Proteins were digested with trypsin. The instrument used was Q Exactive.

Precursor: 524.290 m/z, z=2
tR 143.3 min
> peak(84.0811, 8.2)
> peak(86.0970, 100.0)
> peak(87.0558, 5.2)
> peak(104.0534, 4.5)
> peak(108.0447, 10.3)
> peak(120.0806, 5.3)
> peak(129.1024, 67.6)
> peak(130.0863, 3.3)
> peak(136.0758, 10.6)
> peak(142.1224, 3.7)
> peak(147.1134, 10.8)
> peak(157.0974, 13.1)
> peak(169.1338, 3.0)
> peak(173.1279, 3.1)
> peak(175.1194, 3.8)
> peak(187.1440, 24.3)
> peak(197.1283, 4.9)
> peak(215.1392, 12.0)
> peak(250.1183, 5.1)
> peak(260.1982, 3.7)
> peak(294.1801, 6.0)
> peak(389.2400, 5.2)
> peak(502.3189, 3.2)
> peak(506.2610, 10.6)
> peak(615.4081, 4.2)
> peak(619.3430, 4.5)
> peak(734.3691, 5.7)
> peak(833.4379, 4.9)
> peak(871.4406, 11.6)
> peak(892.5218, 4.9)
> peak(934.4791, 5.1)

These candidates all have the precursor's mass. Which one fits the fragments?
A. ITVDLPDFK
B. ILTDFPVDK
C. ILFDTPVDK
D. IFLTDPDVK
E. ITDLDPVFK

ITVDLPDFK, labeled A. Counting the matched b and y ions gives 8 for A, 2 for B, 2 for C, 2 for D and 5 for E.

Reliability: 0.99
Annotation: 147.1134 [y(1)], 294.1801 [y(2)], 506.2610 [y(4)], 619.3430 [y(5)], 734.3691 [y(6)], 833.4379 [y(7)], 934.4791 [y(8)], 215.1392 [b(2)], 129.1024 [y(1)-H2O], 130.0863 [y(1)-NH3], 197.1283 [b(2)-H2O], 187.1440 [a(2)], 84.0811 [imm K-NH3], 86.0970 [imm L/I], 120.0806 [imm F]